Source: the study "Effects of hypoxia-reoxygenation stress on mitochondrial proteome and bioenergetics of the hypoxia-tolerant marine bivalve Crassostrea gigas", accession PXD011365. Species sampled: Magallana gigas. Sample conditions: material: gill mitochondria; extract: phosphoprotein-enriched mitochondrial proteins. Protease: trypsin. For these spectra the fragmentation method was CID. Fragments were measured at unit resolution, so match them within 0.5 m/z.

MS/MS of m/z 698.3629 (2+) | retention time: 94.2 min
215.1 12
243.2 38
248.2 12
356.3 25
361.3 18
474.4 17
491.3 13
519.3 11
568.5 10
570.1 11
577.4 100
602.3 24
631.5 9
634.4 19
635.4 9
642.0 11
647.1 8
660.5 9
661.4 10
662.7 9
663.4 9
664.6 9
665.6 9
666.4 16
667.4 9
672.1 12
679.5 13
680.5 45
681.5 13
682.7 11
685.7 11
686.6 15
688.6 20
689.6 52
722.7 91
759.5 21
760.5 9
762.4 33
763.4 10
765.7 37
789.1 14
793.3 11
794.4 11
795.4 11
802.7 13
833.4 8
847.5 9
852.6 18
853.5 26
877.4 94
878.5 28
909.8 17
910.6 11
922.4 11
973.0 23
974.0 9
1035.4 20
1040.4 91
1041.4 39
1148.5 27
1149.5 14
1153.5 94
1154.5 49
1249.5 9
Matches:
1) IELYDC(cam)QLITK (prob. 0.99)
Formula: C62H102N14O20S; Precursor error: -0.2 ppm; Explained intensity: 60%; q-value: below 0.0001; Order not fixed by the main ion series: none
Ions assigned: a2 215.1; b2 243.2; y2 248.2; b3 356.3; y3 361.3; y4 474.4; a4 491.3; b4 519.3; y9++ 577.4; y5 602.3; b5 634.4; b5 13C 635.4; y10++ 642.0; precursor-H2O++ 689.6; y6 762.4; y6 13C 763.4; b6 794.4; y7 877.4; y7 13C 878.5; b7 922.4; b8 1035.4; y8 1040.4; y8 13C 1041.4; b9 1148.5; b9 13C 1149.5; y9 1153.5; y9 13C 1154.5; b10 1249.5